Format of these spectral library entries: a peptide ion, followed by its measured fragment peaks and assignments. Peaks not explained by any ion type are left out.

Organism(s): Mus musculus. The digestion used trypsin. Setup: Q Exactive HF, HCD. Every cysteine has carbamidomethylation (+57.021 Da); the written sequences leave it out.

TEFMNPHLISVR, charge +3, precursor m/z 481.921
110.072|0.45 immonium H,
112.087|0.06 immonium R-NH3,
120.081|1.00 immonium F,
158.093|0.09 y1-NH3+,
159.113|0.15 internal-SV-CO,
175.119|0.54 y1+,
187.108|0.19 internal-SV,
203.103|0.97 a2+,
207.124|0.17 internal-PH-CO,
212.103|0.08 internal-NP,
223.155|0.09 internal-HL-CO,
231.098|0.38 b2+,
235.119|0.56 internal-PH,
246.091|0.11 internal-MN,
251.122|0.42 internal-FM-CO,
251.150|0.17 internal-HL,
279.116|0.17 internal-FM,
344.193|0.06 y3-NH3+,
348.203|0.10 internal-PHL,
361.220|0.18 y3+,
362.727|0.18 y6++,
411.253|0.11 y7++,
474.304|0.49 y4+,
587.389|0.98 y5+,
724.448|0.27 y6+,
821.501|0.87 y7+,
935.543|0.25 y8+
Match confidence: 0.99

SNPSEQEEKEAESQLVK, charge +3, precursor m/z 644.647
129.103|1.00 y1-H2O+,
130.087|0.41 y1-NH3+,
147.113|0.61 y1+,
174.088|0.15 a2+,
185.056|0.49 b2-NH3+,
202.083|0.68 b2+,
244.166|0.42 y4++,
246.182|0.35 y2+,
282.108|0.15 b3-NH3+,
296.124|0.19 internal-PSE-H2O,
314.135|0.14 internal-PSE,
327.130|0.10 internal-SEQ-H2O,
329.182|0.16 internal-KEA,
345.141|0.12 internal-SEQ,
359.266|0.16 y3+,
369.141|0.12 b4-NH3+,
387.151|0.09 internal-EQE,
442.194|0.21 internal-PSEQ,
571.236|0.22 b10-NH3++,
574.357|0.29 y5+,
700.279|0.14 internal-PSEQEE,
703.399|0.23 y6+,
774.437|0.37 y7+,
817.401|0.19 y14++,
817.901|0.23 y14++ 13C,
865.927|0.20 y15++,
866.429|0.28 y15++ 13C,
885.469|0.13 y8-H2O+,
903.481|0.36 y8+,
1031.573|0.15 y9+,
1160.618|0.10 y10+,
1161.621|0.12 y10+ 13C,
1289.667|0.13 y11+
Match confidence: 0.99